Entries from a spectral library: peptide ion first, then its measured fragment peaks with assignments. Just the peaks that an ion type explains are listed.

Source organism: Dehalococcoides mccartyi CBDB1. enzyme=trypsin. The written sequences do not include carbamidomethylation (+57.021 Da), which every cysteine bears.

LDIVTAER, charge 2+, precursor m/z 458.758
803.427=48 [y7]  688.400=70 [y6]  575.316=100 [y5]
558.295=2 [y5-NH3]  557.306=3 [y5-H2O]  476.247=100 [y4]
375.199=14 [y3]  358.173=2 [y3-NH3]  342.203=18 [b3]
335.698=3 [y6-H2O^2+]  314.208=4 [a3]  304.161=3 [y2]
287.135=2 [y2-NH3]  229.119=36 [b2]  213.160=7 [int. IV]
201.124=23 [a2]  185.165=14 [int. IV-CO]  175.119=13 [y1]
Probability: 99%

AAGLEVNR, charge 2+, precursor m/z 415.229
758.418=10 [y7]  687.380=100 [y6]  630.358=14 [y5]
517.274=61 [y4]  499.263=6 [y4-H2O]  388.230=26 [y3]
289.162=5 [y2]  200.103=16 [b3]  175.119=15 [y1]
143.082=14 [b2]
Probability: 99%

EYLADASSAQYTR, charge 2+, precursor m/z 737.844
1182.575=38 [y11]  1069.492=89 [y10]  998.455=100 [y9]
883.426=59 [y8]  812.390=71 [y7]  725.360=33 [y6]
638.327=22 [y5]  459.224=10 [b4-H2O]  439.230=11 [y3]
406.196=18 [b3]  388.187=36 [b3-H2O]  300.155=24 [int. LAD]
293.113=71 [b2]  265.119=30 [a2]
Probability: 99%

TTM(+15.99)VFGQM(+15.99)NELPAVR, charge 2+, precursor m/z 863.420
1376.701=19 [y12]  1312.700=5 [y12-CH4SO]  1284.561=8 [b11]
1277.632=65 [y11]  1266.549=4 [b11-H2O]  1220.564=5 [b11-CH4SO]
1213.634=16 [y11-CH4SO]  1171.476=7 [b10]  1130.564=74 [y10]
1113.538=5 [y10-NH3]  1073.542=12 [y9]  1066.567=16 [y10-CH4SO]
945.483=20 [y8]  881.487=5 [y8-CH4SO]  854.908=4 [prec-NH3^2+]
854.413=4 [prec-H2O^2+]  831.420=9 [prec-CH4SO^2+]  798.448=14 [y7]
762.372=10 [y13^2+]  730.371=4 [y13-CH4SO^2+]  684.405=5 [y6]
639.320=7 [y11^2+]  596.276=9 [b5]  578.263=5 [b5-H2O]
568.281=6 [a5]  555.362=19 [y5]  532.279=4 [b5-CH4SO]
449.207=27 [b4]  442.278=100 [y4]  431.197=5 [b4-H2O]
421.211=8 [a4]  394.180=5 [int. M(+15.99)VF]  350.138=27 [b3]
345.225=3 [y3]  332.128=8 [b3-H2O]  274.188=6 [y2]
247.111=8 [int. M(+15.99)V]  219.116=7 [int. M(+15.99)V-CO]  175.119=15 [y1]
Probability: 99%

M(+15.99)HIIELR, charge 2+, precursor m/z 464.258
643.414=100 [y5]  530.331=56 [y4]  432.258=32 [prec-CH4SO^2+]
398.185=30 [b3]  390.740=14 [y6^2+]  288.203=39 [y2]
285.102=38 [b2]  221.103=39 [b2-CH4SO]  175.119=21 [y1]
Probability: 99%

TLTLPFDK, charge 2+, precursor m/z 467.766
720.394=52 [y6]  702.379=2 [y6-H2O]  619.344=11 [y5]
506.262=72 [y4]  488.252=3 [y4-H2O]  458.764=6 [prec-H2O^2+]
409.209=3 [y3]  408.238=2 [y7-H2O^2+]  360.155=11 [int. PFD]
316.187=5 [b3]  298.176=5 [b3-H2O]  262.140=7 [y2]
245.128=3 [int. PF]  244.129=2 [y2-H2O]  217.134=3 [int. PF-CO]
215.139=18 [b2]  187.144=100 [a2]  147.113=3 [y1]
130.086=2 [y1-NH3]  129.102=2 [y1-H2O]
Probability: 99%